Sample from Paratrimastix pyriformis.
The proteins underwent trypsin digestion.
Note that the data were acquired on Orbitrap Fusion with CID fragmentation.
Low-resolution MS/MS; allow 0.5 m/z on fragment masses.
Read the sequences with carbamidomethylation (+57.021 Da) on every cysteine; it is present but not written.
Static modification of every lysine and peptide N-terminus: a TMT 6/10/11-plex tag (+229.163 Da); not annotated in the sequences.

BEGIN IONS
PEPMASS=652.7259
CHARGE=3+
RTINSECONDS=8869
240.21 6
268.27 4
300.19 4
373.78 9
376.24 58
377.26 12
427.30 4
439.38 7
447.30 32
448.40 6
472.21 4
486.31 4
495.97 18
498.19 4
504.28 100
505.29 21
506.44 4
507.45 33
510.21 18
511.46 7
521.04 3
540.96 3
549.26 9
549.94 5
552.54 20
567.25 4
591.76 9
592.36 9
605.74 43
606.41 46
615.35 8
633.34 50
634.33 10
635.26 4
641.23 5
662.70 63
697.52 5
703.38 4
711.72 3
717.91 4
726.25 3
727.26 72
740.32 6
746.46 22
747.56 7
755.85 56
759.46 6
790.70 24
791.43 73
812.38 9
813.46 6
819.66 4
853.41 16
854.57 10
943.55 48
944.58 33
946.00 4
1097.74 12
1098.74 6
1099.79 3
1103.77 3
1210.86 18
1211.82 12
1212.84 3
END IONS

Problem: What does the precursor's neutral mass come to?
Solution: Subtract 1.00728 from the m/z and multiply the result by 3: 1955.156 Da.

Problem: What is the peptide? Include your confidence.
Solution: IQLLDMPGIIEGAK (99%)

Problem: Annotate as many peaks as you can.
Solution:
376.24: y1+
447.30: y2+
504.28: y3+
633.34: y4+
746.46: y5+
373.78: y5++
507.45: y8++
697.52: b4+
812.38: b5+
943.55: b6+
521.04: b7++
1097.74: b8+
549.26: b8++
605.74: b9++
662.70: b10++
727.26: b11++
755.85: b12++
791.43: b13++
486.31: y3-H2O+
615.35: y4-H2O+
717.91: b11-H2O++
377.26: y1+ isotope
448.40: y2+ isotope
505.29: y3+ isotope
634.33: y4+ isotope
747.56: y5+ isotope
813.46: b5+ isotope
944.58: b6+ isotope
1098.74: b8+ isotope

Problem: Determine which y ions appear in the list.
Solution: y1, y2, y3, y4, y5 and y8.